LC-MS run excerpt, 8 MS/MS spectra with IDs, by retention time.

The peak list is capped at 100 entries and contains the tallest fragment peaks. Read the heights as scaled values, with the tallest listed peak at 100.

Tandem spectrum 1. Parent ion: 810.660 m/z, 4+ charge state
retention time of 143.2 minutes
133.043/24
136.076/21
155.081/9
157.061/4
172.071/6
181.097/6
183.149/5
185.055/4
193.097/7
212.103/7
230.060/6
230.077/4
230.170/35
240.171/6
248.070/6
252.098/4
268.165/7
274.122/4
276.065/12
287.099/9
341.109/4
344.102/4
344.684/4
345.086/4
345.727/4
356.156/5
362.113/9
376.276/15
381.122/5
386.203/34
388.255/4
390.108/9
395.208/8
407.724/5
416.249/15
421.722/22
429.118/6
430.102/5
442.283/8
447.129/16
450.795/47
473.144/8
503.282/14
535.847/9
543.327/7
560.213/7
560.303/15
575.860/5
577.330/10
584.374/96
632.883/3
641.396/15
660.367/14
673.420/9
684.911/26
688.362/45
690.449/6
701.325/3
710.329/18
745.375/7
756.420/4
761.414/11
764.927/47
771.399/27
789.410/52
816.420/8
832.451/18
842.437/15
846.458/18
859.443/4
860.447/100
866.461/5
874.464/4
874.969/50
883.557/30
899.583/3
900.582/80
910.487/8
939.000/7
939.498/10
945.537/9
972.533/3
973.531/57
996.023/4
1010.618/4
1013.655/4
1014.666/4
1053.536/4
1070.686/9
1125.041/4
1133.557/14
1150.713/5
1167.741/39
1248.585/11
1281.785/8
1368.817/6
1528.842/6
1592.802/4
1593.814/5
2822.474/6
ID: [+229.1629]-WSGQTAIC[+57.0215]DNGAGYC[+57.0215]SNPGIPIGTRK[+229.1629] selected as M+1 (confidence 99%)
Interpreted peaks: 133.04 is imm(C(cam)); 136.08 is imm(Y); 155.08 is int. PG; 172.07 is int. NG; 212.10 is int. NP; 230.06 is int. C[+57.0215]S-18; 230.08 is int. DN; 230.17 is whole tag; 248.07 is int. C[+57.0215]S; 268.17 is int. PGI; 274.12 is int. IC[+57.0215]; 276.07 is int. C[+57.0215]D; 287.10 is int. DNG; 344.10 is int. C[+57.0215]SN-18; 345.73 is y4^2; 356.16 is int. SNPG; 362.11 is int. C[+57.0215]SN; 376.28 is y1; 381.12 is int. GYC[+57.0215]; 388.26 is a1; 390.11 is int. C[+57.0215]DN; 416.25 is b1; 442.28 is y6-17^2; 447.13 is int. C[+57.0215]DNG; 450.80 is y6^2; 503.28 is b2; 535.85 is y8^2; 560.30 is b3; 575.86 is y9-17^2; 584.37 is y9^2; 632.88 is y10-17^2; 641.40 is y10^2; 660.37 is a4; 673.42 is y4-17; 684.91 is y11^2; 688.36 is b4; 690.45 is y4; 756.42 is y12-17^2; 761.41 is a5; 764.93 is y12^2; 771.40 is b5-18; 789.41 is b5; 832.45 is a6; 842.44 is b6-18; 846.46 is y13^2; 860.45 is b6; 866.46 is y14-17^2; 874.97 is y14^2; 883.56 is y6-17; 900.58 is y6; 910.49 is y15^2; 939.00 is y16^2; 939.50 is y16^2 13C; 945.54 is a7; 973.53 is b7; 996.02 is y17^2; 1053.54 is y18^2; 1070.69 is y8; 1125.04 is y19-17^2; 1133.56 is b8; 1150.71 is y9-17; 1167.74 is y9; 1248.59 is b9; 1281.79 is y10; 1368.82 is y11; 1528.84 is y12

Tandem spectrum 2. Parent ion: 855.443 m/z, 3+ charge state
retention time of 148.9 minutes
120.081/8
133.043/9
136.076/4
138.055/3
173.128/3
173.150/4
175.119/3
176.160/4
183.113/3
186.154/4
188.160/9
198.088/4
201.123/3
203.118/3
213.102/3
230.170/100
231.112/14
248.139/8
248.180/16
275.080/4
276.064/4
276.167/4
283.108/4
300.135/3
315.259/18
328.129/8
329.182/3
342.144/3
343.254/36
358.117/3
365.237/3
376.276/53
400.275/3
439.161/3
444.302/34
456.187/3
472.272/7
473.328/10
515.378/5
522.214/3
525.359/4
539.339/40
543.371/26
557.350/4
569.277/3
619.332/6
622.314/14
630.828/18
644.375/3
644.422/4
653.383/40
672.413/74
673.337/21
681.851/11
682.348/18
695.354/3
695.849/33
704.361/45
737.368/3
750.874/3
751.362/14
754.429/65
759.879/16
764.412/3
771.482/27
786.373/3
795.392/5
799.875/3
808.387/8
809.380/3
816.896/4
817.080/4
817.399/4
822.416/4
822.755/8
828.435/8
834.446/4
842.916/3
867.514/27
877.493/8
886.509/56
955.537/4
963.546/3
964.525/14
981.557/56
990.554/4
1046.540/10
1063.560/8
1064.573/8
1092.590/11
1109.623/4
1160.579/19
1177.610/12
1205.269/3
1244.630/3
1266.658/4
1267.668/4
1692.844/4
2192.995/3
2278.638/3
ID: [+229.1629]-LTVEVDC[+57.0215]NM[+15.9949]FQNLTNYK[+229.1629] selected as M+1 (confidence 90%)
Interpreted peaks: 120.08 is imm(F); 133.04 is imm(C(cam)); 136.08 is imm(Y); 173.13 is int. TV-28; 183.11 is int. TV-18; 201.12 is int. TV; 230.17 is whole tag; 275.08 is int. C[+57.0215]N; 276.06 is int. DC[+57.0215]; 315.26 is a1; 329.18 is int. NLT; 343.25 is b1; 376.28 is y1; 444.30 is b2; 515.38 is a3; 525.36 is b3-18; 539.34 is y2; 543.37 is b3; 644.42 is a4; 653.38 is y3; 672.41 is b4; 750.87 is y10-17^2; 754.43 is y4; 771.48 is b5; 867.51 is y5; 886.51 is b6; 963.55 is y6-18; 964.53 is y6-17; 981.56 is y6; 1046.54 is b7; 1092.59 is y7-17; 1109.62 is y7; 1160.58 is b8

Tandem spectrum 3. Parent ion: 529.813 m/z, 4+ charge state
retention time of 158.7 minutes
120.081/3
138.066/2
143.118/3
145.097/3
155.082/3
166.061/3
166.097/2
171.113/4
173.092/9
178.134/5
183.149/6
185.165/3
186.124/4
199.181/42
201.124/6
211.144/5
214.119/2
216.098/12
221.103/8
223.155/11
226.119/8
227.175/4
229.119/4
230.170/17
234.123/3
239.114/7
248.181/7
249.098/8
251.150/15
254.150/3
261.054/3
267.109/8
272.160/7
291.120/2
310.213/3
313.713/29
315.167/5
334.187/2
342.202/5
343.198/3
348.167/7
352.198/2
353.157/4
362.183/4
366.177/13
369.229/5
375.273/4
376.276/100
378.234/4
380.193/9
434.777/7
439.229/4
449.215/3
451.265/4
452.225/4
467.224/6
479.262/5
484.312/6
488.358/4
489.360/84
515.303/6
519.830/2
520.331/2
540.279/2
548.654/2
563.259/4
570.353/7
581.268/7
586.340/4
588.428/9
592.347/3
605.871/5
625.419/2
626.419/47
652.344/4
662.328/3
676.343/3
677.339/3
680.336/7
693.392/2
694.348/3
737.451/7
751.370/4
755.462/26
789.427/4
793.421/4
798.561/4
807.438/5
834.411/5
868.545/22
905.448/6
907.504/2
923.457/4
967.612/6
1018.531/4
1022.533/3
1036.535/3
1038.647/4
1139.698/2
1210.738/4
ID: LIDLHTNVATAVLEHIK[+229.1629] (confidence 99%)
Interpreted peaks: 143.12 is int. VA-28; 145.10 is int. AT-28; 155.08 is int. AT-18; 171.11 is int. VA; 173.09 is int. AT; 186.12 is int. NV-28; 199.18 is a2; 201.12 is int. ID-28; 214.12 is int. NV; 216.10 is int. TN; 221.10 is int. HT-18; 223.16 is int. LH-28; 227.18 is b2; 229.12 is int. ID; 230.17 is whole tag; 239.11 is int. HT; 249.10 is int. EH-18; 251.15 is int. LH; 254.15 is int. VAT-18; 267.11 is int. EH; 272.16 is int. VAT; 313.71 is y3^2; 315.17 is int. TNV; 334.19 is int. LHT-18; 342.20 is b3; 343.20 is int. VATA; 352.20 is int. LHT; 353.16 is int. HTN; 362.18 is int. LEH-18; 366.18 is int. DLH; 369.23 is y4-18^2; 376.28 is y1; 378.23 is y4^2; 380.19 is int. LEH; 434.78 is y5^2; 452.23 is int. HTNV; 467.22 is int. DLHT; 479.26 is int. IDLH; 484.31 is y6^2; 489.36 is y2; 519.83 is y7^2; 520.33 is y7^2 13C; 570.35 is y8^2; 592.35 is b5; 605.87 is y9^2; 626.42 is y3; 693.39 is b6; 737.45 is y4-18; 755.46 is y4; 789.43 is b7-18; 807.44 is b7; 868.55 is y5; 967.61 is y6; 1038.65 is y7; 1139.70 is y8; 1210.74 is y9

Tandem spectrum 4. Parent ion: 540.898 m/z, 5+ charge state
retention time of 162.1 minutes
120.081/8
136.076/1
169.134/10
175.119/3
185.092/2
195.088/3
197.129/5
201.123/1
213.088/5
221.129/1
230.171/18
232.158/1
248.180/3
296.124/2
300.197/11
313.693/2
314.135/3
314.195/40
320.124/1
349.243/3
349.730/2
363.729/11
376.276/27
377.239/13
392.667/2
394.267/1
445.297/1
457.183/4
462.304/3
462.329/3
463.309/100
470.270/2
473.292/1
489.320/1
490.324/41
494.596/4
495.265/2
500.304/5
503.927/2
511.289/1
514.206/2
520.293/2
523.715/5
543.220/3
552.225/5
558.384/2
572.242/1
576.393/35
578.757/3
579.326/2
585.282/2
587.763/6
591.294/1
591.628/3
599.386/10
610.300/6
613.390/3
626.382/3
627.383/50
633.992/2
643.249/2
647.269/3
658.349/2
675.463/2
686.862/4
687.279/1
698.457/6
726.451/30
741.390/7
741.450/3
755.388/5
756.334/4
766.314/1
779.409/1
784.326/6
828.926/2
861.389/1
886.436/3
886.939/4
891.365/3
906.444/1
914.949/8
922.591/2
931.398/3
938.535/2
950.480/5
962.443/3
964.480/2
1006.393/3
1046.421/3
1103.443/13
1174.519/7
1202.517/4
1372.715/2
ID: [+229.1629]-FLHVPDTFEGHFDGVPVISK[+229.1629] selected as M+1 (confidence 99%)
Interpreted peaks: 120.08 is imm(F); 169.13 is int. VP-28; 185.09 is int. PD-28; 195.09 is int. GH; 197.13 is int. VP; 201.12 is int. IS; 213.09 is int. PD; 230.17 is whole tag; 232.16 is y2^2; 296.12 is int. PDT-18; 314.14 is int. PDT; 314.20 is b3^2; 320.12 is int. FDG; 349.24 is a1; 363.73 is b4^2; 376.28 is y1; 377.24 is b1; 445.30 is y2-18; 457.18 is int. GHFD; 462.33 is a2; 463.31 is y2; 490.32 is b2; 503.93 is b11^3; 511.29 is b7-18^2; 520.29 is b7^2; 558.38 is y3-18; 576.39 is y3; 591.29 is b13^3; 591.63 is b13^3 13C; 599.39 is a3; 610.30 is b14^3; 627.38 is b3; 647.27 is int. PDTFEG; 658.35 is b9^2; 675.46 is y4; 686.86 is b10^2; 698.46 is a4; 726.45 is b4; 755.39 is b11^2; 828.93 is b12^2; 886.44 is b13^2; 886.94 is b13^2 13C; 914.95 is b14^2; 938.54 is b6; 964.48 is b15^2; 1372.72 is b10

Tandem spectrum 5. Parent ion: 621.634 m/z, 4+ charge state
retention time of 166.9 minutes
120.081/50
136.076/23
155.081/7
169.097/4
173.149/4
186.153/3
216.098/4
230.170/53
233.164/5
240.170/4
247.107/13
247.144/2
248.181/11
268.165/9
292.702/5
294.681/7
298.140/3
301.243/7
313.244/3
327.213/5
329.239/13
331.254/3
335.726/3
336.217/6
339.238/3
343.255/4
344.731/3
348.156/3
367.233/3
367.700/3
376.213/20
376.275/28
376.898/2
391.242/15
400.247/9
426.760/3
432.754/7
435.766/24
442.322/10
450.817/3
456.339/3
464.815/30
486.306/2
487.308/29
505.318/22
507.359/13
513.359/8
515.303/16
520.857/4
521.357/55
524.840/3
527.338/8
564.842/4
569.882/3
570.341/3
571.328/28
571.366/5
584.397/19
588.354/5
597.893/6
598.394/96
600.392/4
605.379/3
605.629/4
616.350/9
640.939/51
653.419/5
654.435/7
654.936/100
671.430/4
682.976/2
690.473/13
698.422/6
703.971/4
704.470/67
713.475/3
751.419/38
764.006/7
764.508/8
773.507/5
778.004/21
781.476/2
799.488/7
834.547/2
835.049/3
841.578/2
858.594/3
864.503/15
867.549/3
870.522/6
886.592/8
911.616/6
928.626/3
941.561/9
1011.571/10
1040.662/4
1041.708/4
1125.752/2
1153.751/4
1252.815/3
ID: [+229.1629]-VLEK[+229.1629]LPGLVFLYM[+15.9949]EK[+229.1629] selected as M+1 (confidence 90%)
Interpreted peaks: 120.08 is imm(F); 136.08 is imm(Y); 155.08 is int. PG; 230.17 is whole tag; 247.14 is int. VF; 268.17 is int. LPG; 301.24 is a1; 329.24 is b1; 367.23 is int. PGLV; 376.28 is y1; 442.32 is b2; 464.82 is b4^2; 487.31 is y2-18; 505.32 is y2; 521.36 is b5^2; 569.88 is b6^2; 571.37 is b3; 588.35 is y3-64; 598.39 is b7^2; 600.39 is int. LEK[+229.1629]; 605.38 is prec-64^4; 605.63 is prec-64^4 13C; 654.94 is b8^2; 704.47 is b9^2; 713.48 is int. LEK[+229.1629]L; 751.42 is y4-64; 778.00 is b10^2; 834.55 is b11^2; 835.05 is b11^2 13C; 864.50 is y5-64; 928.63 is b4; 1011.57 is y6-64; 1041.71 is b5

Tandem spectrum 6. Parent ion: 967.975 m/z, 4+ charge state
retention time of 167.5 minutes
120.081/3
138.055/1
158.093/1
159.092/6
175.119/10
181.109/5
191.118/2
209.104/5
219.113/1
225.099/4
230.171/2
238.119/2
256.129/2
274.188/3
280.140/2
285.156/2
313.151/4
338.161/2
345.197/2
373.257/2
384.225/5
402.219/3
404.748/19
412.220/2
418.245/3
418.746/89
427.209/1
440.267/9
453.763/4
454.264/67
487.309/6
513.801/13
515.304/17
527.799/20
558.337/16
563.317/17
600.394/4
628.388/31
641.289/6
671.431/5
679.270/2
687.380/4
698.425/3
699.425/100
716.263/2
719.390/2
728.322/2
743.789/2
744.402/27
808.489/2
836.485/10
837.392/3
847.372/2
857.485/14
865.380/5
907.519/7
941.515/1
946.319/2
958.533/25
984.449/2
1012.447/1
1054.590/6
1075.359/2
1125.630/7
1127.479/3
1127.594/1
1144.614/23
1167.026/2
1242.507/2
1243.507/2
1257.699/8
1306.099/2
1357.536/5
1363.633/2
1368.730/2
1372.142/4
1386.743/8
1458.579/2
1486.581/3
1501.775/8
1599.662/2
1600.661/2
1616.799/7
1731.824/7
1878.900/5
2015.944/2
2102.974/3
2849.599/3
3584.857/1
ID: [+229.1629]-DGLLAHAFAPGTGVGGDSHFDDDELWTLGEGQVVR selected as M+1 (confidence 99%)
Interpreted peaks: 120.08 is imm(F); 158.09 is y1-17; 159.09 is imm(W); 175.12 is y1; 181.11 is int. AH-28; 191.12 is int. AF-28; 209.10 is int. AH; 219.11 is int. AF; 225.10 is int. SH; 230.17 is whole tag; 238.12 is int. PGT-18; 256.13 is int. PGT; 274.19 is y2; 280.14 is int. AHA; 285.16 is int. GQV; 313.15 is int. PGTG; 345.20 is b1; 373.26 is y3; 384.23 is int. GQVV; 402.22 is b2; 412.22 is int. PGTGV; 418.75 is b6^2; 427.21 is int. AHAF; 454.26 is b7^2; 487.31 is a3; 515.30 is b3; 527.80 is b8^2; 558.34 is y5; 563.32 is b9^2; 600.39 is a4; 628.39 is b4; 671.43 is a5; 687.38 is y6; 699.43 is b5; 719.39 is b13^2; 744.40 is y7; 808.49 is a6; 836.49 is b6; 857.49 is y8; 907.52 is b7; 941.52 is y9-17; 958.53 is y9; 1054.59 is b8; 1125.63 is b9; 1127.59 is y10-17; 1144.61 is y10; 1257.70 is y11; 1306.10 is b24^2; 1363.63 is y26-17^2; 1368.73 is y12-18; 1372.14 is y26^2; 1386.74 is y12; 1501.78 is y13; 1616.80 is y14; 1731.82 is y15; 1878.90 is y16; 2015.94 is y17; 2102.97 is y18

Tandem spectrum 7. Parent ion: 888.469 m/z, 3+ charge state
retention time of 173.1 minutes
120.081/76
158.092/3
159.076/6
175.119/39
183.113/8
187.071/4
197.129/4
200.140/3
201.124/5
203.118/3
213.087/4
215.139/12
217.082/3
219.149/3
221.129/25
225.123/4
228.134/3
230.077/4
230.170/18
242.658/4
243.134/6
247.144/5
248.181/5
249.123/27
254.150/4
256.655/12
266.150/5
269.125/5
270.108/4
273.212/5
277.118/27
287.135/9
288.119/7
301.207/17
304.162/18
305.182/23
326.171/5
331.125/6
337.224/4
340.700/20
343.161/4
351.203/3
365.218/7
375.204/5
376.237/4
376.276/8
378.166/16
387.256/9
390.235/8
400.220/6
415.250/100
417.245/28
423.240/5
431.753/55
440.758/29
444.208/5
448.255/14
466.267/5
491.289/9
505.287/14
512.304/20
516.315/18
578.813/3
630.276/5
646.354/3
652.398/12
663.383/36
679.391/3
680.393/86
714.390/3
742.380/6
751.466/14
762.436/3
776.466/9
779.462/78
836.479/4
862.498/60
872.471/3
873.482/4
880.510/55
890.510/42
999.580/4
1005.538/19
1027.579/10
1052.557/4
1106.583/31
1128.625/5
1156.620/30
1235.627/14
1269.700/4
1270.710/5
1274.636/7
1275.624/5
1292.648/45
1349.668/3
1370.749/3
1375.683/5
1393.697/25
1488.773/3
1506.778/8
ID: [+229.1629]-ANPPAVTFELTGETDNIFVIER selected as M+1 (confidence 99%)
Interpreted peaks: 120.08 is imm(F); 158.09 is y1-17; 159.08 is int. TG; 175.12 is y1; 183.11 is int. VT-18; 187.07 is int. GE; 197.13 is int. LT-18; 200.14 is int. NI-28; 201.12 is int. VT; 215.14 is int. LT; 217.08 is int. TD; 219.15 is int. FV-28; 221.13 is int. TF-28; 225.12 is int. EL-18; 228.13 is int. NI; 230.08 is int. DN; 230.17 is whole tag; 243.13 is int. EL; 247.14 is int. FV; 249.12 is int. TF; 266.15 is int. PPA; 270.11 is int. TGE-18; 273.21 is a1; 277.12 is int. FE; 287.14 is y2-17; 288.12 is int. TGE; 301.21 is b1; 304.16 is y2; 331.13 is int. TDN; 343.16 is int. DNI; 365.22 is int. PPAV; 375.20 is int. NIF; 378.17 is int. TFE; 387.26 is a2; 400.22 is y3-17; 415.25 is b2; 417.25 is y3; 444.21 is int. TDNI; 466.27 is int. PPAVT; 512.30 is b3; 516.32 is y4; 646.35 is y5-17; 652.40 is a5; 663.38 is y5; 680.39 is b5; 751.47 is a6; 762.44 is b6-17; 776.47 is y6; 779.46 is b6; 862.50 is b7-18; 873.48 is y7-17; 880.51 is b7; 890.51 is y7; 999.58 is a8; 1005.54 is y8; 1027.58 is b8; 1106.58 is y9; 1128.63 is a9; 1156.62 is b9; 1235.63 is y10; 1269.70 is b10; 1270.71 is b10 13C; 1274.64 is y11-18; 1275.62 is y11-17; 1292.65 is y11; 1370.75 is b11; 1375.68 is y12-18; 1393.70 is y12; 1488.77 is y13-18; 1506.78 is y13

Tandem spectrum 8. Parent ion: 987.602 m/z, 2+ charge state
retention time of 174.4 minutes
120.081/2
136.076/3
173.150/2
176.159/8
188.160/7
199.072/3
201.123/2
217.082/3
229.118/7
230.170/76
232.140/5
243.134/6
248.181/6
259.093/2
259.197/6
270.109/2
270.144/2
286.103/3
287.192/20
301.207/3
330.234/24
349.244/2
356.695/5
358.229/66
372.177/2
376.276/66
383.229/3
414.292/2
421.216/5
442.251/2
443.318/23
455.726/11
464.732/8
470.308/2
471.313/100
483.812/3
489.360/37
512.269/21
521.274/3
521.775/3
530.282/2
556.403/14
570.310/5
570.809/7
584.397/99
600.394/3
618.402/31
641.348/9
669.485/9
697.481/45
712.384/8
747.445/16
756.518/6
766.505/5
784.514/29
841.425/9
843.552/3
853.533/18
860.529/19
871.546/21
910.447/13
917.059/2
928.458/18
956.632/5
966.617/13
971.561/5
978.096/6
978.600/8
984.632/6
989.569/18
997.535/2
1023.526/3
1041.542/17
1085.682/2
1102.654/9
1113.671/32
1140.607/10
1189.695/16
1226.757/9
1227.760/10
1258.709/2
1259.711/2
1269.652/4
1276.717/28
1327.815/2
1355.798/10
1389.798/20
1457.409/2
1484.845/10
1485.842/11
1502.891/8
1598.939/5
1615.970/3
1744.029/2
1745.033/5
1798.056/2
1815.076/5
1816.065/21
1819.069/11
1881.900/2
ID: [+229.1629]-GALLLSSIELEELK[+229.1629] selected as M+1 (confidence 99%)
Interpreted peaks: 201.12 is int. LS; 230.17 is whole tag; 243.13 is int. IE; 259.09 is int. EE; 259.20 is a1; 287.19 is b1; 330.23 is a2; 358.23 is b2; 372.18 is int. ELE; 376.28 is y1; 443.32 is a3; 471.31 is b3; 489.36 is y2; 556.40 is a4; 584.40 is b4; 600.39 is y3-18; 618.40 is y3; 669.49 is a5; 697.48 is b5; 747.45 is y4; 756.52 is a6; 766.51 is b6-18; 784.51 is b6; 843.55 is a7; 853.53 is b7-18; 860.53 is y5; 871.55 is b7; 956.63 is a8; 966.62 is b8-18; 971.56 is y6-18; 978.10 is prec-18^2; 978.60 is prec-18^2 13C; 984.63 is b8; 989.57 is y6; 1085.68 is a9; 1102.65 is y7; 1113.67 is b9; 1189.70 is y8; 1226.76 is b10; 1227.76 is b10 13C; 1258.71 is y9-18; 1259.71 is y9-18 13C; 1276.72 is y9; 1355.80 is b11; 1389.80 is y10; 1484.85 is b12; 1485.84 is b12 13C; 1502.89 is y11; 1598.94 is y12-17; 1615.97 is y12

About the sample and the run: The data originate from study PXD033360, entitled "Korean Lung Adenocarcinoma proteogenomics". The sample comes from Homo sapiens. Conditions of this sample: material: lung tissue; clinical group: never-smoker lung adenocarcinoma without EGFR or ALK alteration; extract: tryptic peptides, high-pH reversed-phase fraction, global proteome; fraction: 9. Proteins were subjected to digestion with trypsin. MS instrument: Q Exactive | fragmentation: HCD.